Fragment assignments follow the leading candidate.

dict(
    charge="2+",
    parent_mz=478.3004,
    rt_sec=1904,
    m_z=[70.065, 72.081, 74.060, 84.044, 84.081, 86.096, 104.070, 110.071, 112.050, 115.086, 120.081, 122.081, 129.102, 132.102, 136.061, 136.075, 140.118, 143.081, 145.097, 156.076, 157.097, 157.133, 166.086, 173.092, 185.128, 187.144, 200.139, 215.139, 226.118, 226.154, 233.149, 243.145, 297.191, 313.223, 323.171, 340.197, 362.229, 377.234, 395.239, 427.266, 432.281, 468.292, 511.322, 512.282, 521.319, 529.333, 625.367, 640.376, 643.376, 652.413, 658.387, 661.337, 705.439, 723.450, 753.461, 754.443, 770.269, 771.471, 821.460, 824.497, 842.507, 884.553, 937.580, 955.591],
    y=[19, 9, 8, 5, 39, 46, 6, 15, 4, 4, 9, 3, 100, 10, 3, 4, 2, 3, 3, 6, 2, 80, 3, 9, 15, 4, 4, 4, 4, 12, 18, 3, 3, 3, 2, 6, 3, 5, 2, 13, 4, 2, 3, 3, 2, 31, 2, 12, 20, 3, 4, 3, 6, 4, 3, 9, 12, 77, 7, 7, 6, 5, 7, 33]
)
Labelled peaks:
- y1, 132.10
- y2, 233.15
- y4, 432.28
- y5, 529.33
- y6, 643.38
- y7, 771.47
- y8, 884.55
- b2, 185.13
- b3, 313.22
- b4, 427.27
- b6, 652.41
- b7, 723.45
- b7^2, 362.23
- b8, 824.50
- y2-18, 215.14
- y5-18, 511.32
- y6-18, 625.37
- y7-18, 753.46
- y7-17, 754.44
- y7-18^2, 377.23
- b7-18, 705.44
- a2, 157.13
- prec, 955.59
- int(AT-28), 145.10
- int(AT), 173.09
- int(KA), 200.14
- int(PK), 226.15
- int(KN), 243.15
- int(PKA), 297.19
- int(KNP), 340.20
- int(KNPK), 468.29
- imm(P), 70.07
- imm(T), 74.06
- imm(K-17), 84.08
- imm(L/I), 86.10
Rank 1: AIKNPKATL (99%)
Modifications: none
Molecular formula: C43H78N12O12
Calculated mass: 954.5862 Da
Explained intensity: 68%
Cleavages seen: 8 of 8
Precursor neutral mass: 954.586 Da
Order taken from the database: none

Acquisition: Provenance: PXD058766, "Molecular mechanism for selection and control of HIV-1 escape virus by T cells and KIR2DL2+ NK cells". Organisms in this study: Homo sapiens and Human immunodeficiency virus 1. The sample: strain: CD4.221-C*12:02; material: B lymphoblastoid cells; treatment: HIV-1 NL4-3 infection; genotype: virus wild type; time: 3 days post infection; extract: HLA class I peptides (W6/32 immunoprecipitation); fraction: odd fraction pool. Which protease was used? None; the peptides were measured undigested. Analysis was carried out on Q Exactive HF.